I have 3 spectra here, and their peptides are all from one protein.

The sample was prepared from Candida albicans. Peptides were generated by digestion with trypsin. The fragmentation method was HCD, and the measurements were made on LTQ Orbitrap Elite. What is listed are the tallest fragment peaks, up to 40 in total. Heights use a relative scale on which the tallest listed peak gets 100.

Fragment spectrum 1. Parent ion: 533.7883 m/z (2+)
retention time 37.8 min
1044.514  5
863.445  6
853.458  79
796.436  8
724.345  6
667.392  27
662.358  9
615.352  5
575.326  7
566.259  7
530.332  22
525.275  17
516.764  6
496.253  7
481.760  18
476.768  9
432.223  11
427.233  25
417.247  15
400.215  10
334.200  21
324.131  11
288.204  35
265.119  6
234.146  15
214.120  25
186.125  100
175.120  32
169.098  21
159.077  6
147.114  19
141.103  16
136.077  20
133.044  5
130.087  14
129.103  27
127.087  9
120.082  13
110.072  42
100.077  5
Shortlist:
- NVGEHIEIR 99%
Annotation:
175.120 y1
288.204 y2
417.247 y3
530.332 y4
667.392 y5
334.200 y5++
796.436 y6
853.458 y7
427.233 y7++
476.768 y8++
214.120 b2
186.125 a2
525.275 prec-NH3++
324.131 int. GEH
110.072 imm H

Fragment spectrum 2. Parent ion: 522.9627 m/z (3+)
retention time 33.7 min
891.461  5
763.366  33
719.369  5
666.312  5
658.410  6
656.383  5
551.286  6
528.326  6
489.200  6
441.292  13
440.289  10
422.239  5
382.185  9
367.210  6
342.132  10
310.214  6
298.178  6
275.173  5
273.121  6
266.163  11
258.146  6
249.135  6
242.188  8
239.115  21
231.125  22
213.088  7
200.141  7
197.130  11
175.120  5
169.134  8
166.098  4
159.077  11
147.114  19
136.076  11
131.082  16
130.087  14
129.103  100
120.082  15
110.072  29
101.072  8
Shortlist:
- KHTPVLKPDEFQK 99%
Annotation:
147.114 y1
275.173 y2
422.239 y3
551.286 y4
666.312 y5
763.366 y6
382.185 y6++
891.461 y7
266.163 b2
367.210 b3
129.103 y1-H2O
130.087 y1-NH3
258.146 y2-NH3
249.135 b2-NH3
658.410 b6-H2O
298.178 int. TPV
310.214 int. PVL
342.132 int. PDE
489.200 int. PDEF
101.072 imm Q
110.072 imm H
120.082 imm F

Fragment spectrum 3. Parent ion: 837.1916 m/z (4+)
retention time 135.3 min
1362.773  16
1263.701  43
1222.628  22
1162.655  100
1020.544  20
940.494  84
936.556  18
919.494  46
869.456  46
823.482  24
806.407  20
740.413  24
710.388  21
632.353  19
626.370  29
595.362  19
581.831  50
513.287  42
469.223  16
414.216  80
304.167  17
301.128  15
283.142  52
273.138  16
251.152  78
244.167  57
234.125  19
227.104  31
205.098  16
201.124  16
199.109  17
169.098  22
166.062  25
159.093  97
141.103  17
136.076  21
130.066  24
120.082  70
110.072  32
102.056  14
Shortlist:
- IHYVLNEAPANWQGSVGFVTPEIIDTHLPK 99%
Annotation:
244.167 y2
595.362 y5
710.388 y6
936.556 y8
1162.655 y10
581.831 y10++
1263.701 y11
632.353 y11++
1362.773 y12
251.152 b2
414.216 b3
513.287 b4
626.370 b5
740.413 b6
869.456 b7
940.494 b8
1222.628 b11
141.103 int. AP-CO
169.098 int. AP
199.109 int. TP
201.124 int. VT
205.098 int. GF
227.104 int. PE
283.142 int. PAN
304.167 int. VGF
469.223 int. PANW
102.056 imm E
110.072 imm H
120.082 imm F
136.076 imm Y
159.093 imm W

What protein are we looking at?
NADH-cytochrome b5 reductase 1 (CBR1, Q59P03).

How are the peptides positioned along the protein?
KHTPVLKPDEFQK (43-55), NVGEHIEIR (137-145), IHYVLNEAPANWQGSVGFVTPEIIDTHLPK (221-250).

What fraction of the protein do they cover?
52 of 294 residues (18%).